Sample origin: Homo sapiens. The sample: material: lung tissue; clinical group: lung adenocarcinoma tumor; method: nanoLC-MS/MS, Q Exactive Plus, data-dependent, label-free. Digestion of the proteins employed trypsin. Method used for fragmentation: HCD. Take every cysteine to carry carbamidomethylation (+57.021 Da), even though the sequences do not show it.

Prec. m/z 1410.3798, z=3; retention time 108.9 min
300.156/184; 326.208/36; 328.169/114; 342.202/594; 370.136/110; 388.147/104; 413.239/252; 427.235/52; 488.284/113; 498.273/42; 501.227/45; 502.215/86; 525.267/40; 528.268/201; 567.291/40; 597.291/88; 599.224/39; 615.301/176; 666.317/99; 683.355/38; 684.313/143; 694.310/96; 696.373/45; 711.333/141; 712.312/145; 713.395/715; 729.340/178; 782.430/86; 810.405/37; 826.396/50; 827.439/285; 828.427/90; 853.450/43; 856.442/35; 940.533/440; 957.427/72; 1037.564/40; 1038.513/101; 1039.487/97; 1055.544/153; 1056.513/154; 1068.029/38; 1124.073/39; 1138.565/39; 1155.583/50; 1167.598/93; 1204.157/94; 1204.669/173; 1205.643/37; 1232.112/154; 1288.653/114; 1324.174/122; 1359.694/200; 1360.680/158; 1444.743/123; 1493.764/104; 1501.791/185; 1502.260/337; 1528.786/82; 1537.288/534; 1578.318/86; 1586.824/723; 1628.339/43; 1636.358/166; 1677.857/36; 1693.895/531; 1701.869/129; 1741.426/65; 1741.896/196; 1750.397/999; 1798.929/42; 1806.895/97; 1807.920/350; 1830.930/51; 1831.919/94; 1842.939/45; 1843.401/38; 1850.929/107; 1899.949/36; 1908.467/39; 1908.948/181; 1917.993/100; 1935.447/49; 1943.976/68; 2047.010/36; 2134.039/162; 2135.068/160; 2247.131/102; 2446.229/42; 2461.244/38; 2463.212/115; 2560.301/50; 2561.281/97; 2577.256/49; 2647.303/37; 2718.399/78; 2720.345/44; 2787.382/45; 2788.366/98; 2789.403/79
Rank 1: DLIADSNPMVVANAVAALSEISESHPNSNLLDLNPQNINK isolated at M+1
Certainty: 90%
Elemental formula: C180H295N51O64S; Bonds covered: 27 of 39; Protein match: AP-2 complex subunit beta (AP2B1, P63010); Residues: 167-206; Observed mass: 4228.118 Da (M+1 peak); Order not shown by the fragments: D1-I3, A14-V15, S19-E20, P26-L31, N37-K40
Peak annotations:
300.156  y5-NH3++
328.169  int. PMV
342.202  b3
388.147  int. ADSN
413.239  b4
427.235  int. PMVV
488.284  y4
498.273  int. PMVVA
528.268  b5
567.291  int. PQNIN
597.291  b6-H2O
615.301  b6
696.373  y6-NH3
711.333  b7-H2O
712.312  b7-NH3
713.395  y6
729.340  b7
810.405  y7-NH3
826.396  b8
827.439  y7
940.533  y8
957.427  b9
1038.513  y9-NH3
1039.487  b10-NH3
1055.544  y9
1056.513  b10
1124.073  y20++
1138.565  b11-NH3
1155.583  b11
1232.112  y22++
1288.653  y23++
1324.174  y24++
1359.694  y25++
1444.743  y27++
1501.791  y28++
1528.786  y29-NH3++
1537.288  y29++
1578.318  b31-H2O++
1586.824  y30++
1636.358  y31++
1693.895  y15
1701.869  y32++
1741.896  y33-NH3++
1750.397  y33++
1798.929  y34-NH3++
1806.895  b35++
1830.930  y16
1831.919  y16 13C
1850.929  y35++
1899.949  y17-H2O
1908.467  y36++
1917.993  y17
1935.447  y37-NH3++
1943.976  y37++
2047.010  y18
2134.039  y19
2247.131  y20
2446.229  y22-NH3
2463.212  y22
2647.303  y24
2718.399  y25